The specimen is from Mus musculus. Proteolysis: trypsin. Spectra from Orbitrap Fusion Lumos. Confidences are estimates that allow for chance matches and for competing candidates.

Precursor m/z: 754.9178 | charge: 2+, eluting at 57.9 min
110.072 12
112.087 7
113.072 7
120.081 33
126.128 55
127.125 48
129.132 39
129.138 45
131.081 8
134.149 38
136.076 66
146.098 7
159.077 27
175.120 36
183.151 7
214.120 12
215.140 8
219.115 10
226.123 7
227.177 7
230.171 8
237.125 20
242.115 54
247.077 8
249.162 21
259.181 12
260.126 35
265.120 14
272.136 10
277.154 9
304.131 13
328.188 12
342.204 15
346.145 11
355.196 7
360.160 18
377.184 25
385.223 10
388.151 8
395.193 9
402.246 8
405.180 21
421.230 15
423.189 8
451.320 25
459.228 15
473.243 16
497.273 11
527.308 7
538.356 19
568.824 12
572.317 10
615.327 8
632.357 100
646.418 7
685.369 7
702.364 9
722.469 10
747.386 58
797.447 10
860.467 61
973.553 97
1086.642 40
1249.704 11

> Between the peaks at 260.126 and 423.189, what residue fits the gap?
The residue matching the gap of 163.063 is tyrosine (Y), residue mass 163.063.

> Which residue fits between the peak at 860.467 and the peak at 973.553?
A residue mass of 113.084, that of leucine or isoleucine (L/I), matches the observed gap of 113.086.

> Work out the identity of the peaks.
{"y1 +R": 175.120, "y3 +LN": 402.246, "y5 +MV": 632.357, "y6 +D": 747.386, "y7 +I": 860.467, "y8 +L": 973.553, "y9 +I": 1086.642, "y10 +Y": 1249.704, "b2 +TG": 159.077, "b3 +T": 260.126, "b4 +Y": 423.189, "y2-NH3": 272.136, "y3-NH3": 385.223, "y5-NH3": 615.327, "b3-H2O": 242.115, "b4-H2O": 405.180, "a2": 131.081, "a4": 395.193, "int(IL)": 227.177, "int(TY-CO)": 237.125, "int(DM)": 247.077, "int(YI-CO)": 249.162, "int(TY)": 265.120, "int(YI)": 277.154, "int(LID)": 342.204, "int(DMV)": 346.145, "int(IDM)": 360.160, "int(IDMV)": 459.228, "int(LIDM)": 473.243, "immonium R-NH3": 112.087, "immonium Y": 136.076}

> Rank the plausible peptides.
1) TGTYILIDMVLNR | 99%

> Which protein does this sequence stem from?
Receptor-type tyrosine-protein phosphatase-like N (Ptprn, Q60673), residues 916 to 928.

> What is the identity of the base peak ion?
Ion: y5. m/z: 632.357. Corresponds to the last 5 residues (MVLNR), charge 1+.